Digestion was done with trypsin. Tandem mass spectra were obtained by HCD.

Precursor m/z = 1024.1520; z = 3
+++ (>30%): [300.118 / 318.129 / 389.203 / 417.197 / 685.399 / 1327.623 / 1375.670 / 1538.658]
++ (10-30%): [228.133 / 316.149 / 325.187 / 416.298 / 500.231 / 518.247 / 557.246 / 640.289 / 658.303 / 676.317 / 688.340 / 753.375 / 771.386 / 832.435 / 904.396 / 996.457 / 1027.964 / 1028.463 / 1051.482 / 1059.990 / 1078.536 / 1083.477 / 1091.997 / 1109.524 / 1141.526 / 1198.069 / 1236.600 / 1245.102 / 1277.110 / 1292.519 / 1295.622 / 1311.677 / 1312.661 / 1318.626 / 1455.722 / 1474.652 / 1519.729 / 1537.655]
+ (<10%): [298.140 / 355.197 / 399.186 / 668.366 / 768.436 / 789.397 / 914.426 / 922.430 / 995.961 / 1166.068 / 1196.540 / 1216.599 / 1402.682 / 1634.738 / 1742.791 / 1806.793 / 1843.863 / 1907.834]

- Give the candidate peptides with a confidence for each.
  TTDVTGTIVQFTGDDGSPAEM[+15.9949]VM[+15.9949]PGDRIK, 99%

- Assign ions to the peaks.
  318.129 -> b3; 685.399 -> y6; 300.118 -> b3-H2O; 1327.623 -> y25++; 1375.670 -> y12; 417.197 -> b4; 389.203 -> a4; 1141.526 -> y21++; 1295.622 -> y25-CH4SO++; 1519.729 -> y14; 1109.524 -> y21-CH4SO++; 416.298 -> y3; 1277.110 -> y24++; 1311.677 -> y12-CH4SO; 771.386 -> b8-H2O; 1245.102 -> y24-CH4SO++; 1028.463 -> y19++ iso1; 658.303 -> b7-H2O; 1455.722 -> y14-CH4SO; 1083.477 -> y20-NH3++; 832.435 -> y7; 228.133 -> int. VQ; 518.247 -> b5; 316.149 -> int. TDV; 500.231 -> b5-H2O; 996.457 -> y19-CH4SO++ iso1; 688.340 -> y12++; 1198.069 -> y22++; 1027.964 -> y19++; 1318.626 -> y25-H2O++; 1059.990 -> y20-CH4SO++; 1091.997 -> y20++; 1078.536 -> y9; 676.317 -> b7; 1634.738 -> y15; 298.140 -> int. PAE; 789.397 -> b8; 995.961 -> y19-CH4SO++; 768.436 -> y7-CH4SO; 1166.068 -> y22-CH4SO++; 1806.793 -> y17; 399.186 -> b4-H2O; 1742.791 -> y17-CH4SO; 668.366 -> y6-NH3; 1907.834 -> y18

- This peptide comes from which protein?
  Elongation factor Tu (tufA, G9FI86, Phaeocystis antarctica), residues 345 to 373 (other genes whose proteins hold it: 1).